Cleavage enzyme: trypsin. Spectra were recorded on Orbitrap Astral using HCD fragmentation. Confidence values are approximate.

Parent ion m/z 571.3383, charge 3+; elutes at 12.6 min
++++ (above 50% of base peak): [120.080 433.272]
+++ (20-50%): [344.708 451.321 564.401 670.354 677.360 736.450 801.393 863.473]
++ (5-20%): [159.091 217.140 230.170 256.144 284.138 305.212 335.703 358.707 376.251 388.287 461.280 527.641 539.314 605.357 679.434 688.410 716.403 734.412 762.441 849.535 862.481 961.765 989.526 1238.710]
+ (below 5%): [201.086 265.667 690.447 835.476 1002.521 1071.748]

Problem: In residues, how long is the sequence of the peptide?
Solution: Residue count: 9.

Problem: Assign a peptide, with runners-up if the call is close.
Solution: [+304.2071]-QPWFLGDK[+304.2071]I (very high)

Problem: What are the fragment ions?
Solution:
mz,ion
433.272,b_1
120.080,immonium F
736.450,y_4
863.473,b_4
564.401,y_2
305.212,intact tag
716.403,b_3
256.144,internal PW-CO
688.410,a_3
849.535,y_5
284.138,internal PW
605.357,internal GDK[+304.2071]
679.434,y_3
159.091,immonium W
835.476,a_4

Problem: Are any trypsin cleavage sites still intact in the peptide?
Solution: Uncut after K8; total 1.